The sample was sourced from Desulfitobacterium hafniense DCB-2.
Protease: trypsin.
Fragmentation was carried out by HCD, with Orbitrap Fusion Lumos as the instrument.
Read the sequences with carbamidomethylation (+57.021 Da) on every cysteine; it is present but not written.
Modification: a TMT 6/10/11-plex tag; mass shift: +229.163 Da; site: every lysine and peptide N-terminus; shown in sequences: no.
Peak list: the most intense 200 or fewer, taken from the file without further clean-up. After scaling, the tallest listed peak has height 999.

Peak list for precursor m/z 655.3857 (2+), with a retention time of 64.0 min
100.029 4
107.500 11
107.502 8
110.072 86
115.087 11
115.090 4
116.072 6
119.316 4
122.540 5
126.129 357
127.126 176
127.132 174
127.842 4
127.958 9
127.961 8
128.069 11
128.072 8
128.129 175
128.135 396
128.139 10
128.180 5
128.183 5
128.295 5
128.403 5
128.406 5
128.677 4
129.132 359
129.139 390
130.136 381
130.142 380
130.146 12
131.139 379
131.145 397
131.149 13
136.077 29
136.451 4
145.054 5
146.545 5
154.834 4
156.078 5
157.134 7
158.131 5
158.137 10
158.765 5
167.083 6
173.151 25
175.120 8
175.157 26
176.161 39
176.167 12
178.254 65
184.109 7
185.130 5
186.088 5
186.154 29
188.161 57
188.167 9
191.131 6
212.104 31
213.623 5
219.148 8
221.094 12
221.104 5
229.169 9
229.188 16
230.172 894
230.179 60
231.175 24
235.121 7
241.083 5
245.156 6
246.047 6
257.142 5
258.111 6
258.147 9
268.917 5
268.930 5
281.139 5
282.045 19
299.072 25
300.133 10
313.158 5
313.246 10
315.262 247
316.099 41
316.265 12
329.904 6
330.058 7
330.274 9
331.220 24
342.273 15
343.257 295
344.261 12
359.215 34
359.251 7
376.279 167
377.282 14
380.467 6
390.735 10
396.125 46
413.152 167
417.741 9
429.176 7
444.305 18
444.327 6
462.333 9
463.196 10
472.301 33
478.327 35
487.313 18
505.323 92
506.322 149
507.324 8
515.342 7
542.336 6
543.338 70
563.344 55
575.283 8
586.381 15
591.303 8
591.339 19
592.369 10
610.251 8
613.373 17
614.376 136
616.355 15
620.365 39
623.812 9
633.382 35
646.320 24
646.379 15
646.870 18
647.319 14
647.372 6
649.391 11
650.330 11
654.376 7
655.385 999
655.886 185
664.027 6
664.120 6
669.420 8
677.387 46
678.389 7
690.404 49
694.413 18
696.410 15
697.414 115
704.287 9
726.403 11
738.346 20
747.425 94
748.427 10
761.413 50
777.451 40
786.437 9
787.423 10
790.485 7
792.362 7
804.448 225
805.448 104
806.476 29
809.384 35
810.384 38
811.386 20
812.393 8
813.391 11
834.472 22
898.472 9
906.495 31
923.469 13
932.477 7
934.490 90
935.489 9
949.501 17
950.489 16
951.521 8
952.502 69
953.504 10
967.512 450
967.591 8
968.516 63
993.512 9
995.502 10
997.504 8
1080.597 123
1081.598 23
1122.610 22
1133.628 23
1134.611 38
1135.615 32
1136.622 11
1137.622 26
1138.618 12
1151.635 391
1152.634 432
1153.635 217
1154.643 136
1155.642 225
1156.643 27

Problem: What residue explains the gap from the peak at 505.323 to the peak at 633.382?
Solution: Observed difference: 128.059. Matching residue: glutamine (Q). Residue mass: 128.059.

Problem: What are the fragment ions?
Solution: 376.279 -> y1 +K | 505.323 -> y2 +E | 633.382 -> y3 +Q | 690.404 -> y4 +G | 747.425 -> y5 +G | 804.448 -> y6 +G | 967.512 -> y7 +Y | 343.257 -> b1 +I | 506.322 -> b2 +Y | 563.344 -> b3 +G | 620.365 -> b4 +G | 677.387 -> b5 +G | 934.490 -> b7 +QE | 359.251 -> y1-17 | 487.313 -> y2-18 | 616.355 -> y3-17 | 786.437 -> y6-18 | 949.501 -> y7-18 | 950.489 -> y7-17 | 315.262 -> a1 | 478.327 -> a2 | 592.369 -> a4 | 649.391 -> a5 | 906.495 -> a7 | 646.379 -> precursor-18^2 | 646.870 -> precursor-17^2 | 655.385 -> precursor^2 | 300.133 -> internal GGGQ | 136.077 -> imm Y | 230.172 -> whole tag | 126.129 -> reporter ion | 127.126 -> reporter ion | 127.132 -> reporter ion | 128.129 -> reporter ion | 128.135 -> reporter ion | 128.139 -> reporter ion | 129.132 -> reporter ion | 129.139 -> reporter ion | 130.136 -> reporter ion | 130.142 -> reporter ion | 130.146 -> reporter ion | 131.139 -> reporter ion | 131.145 -> reporter ion | 131.149 -> reporter ion | 231.175 -> whole tag+i | 316.265 -> a1+i | 344.261 -> b1+i | 377.282 -> y1+i | 507.324 -> b2+i | 647.372 -> precursor-17^2+i | 655.886 -> precursor^2+i | 678.389 -> b5+i | 748.427 -> y5+i | 805.448 -> y6+i | 935.489 -> b7+i | 968.516 -> y7+i

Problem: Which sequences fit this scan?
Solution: IYGGGQEK (0.99)

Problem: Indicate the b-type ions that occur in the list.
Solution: b1, b2, b3, b4, b5 and b7.

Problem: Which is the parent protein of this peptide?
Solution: Cysteine desulfurase IscS (iscS, B8FQR1), residues 224 to 231.

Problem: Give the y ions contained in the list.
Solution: y1, y2, y3, y4, y5, y6 and y7.

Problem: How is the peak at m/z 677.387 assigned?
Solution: m/z 677.387 = b5; the first 5 residues (IYGGG), charge 1+.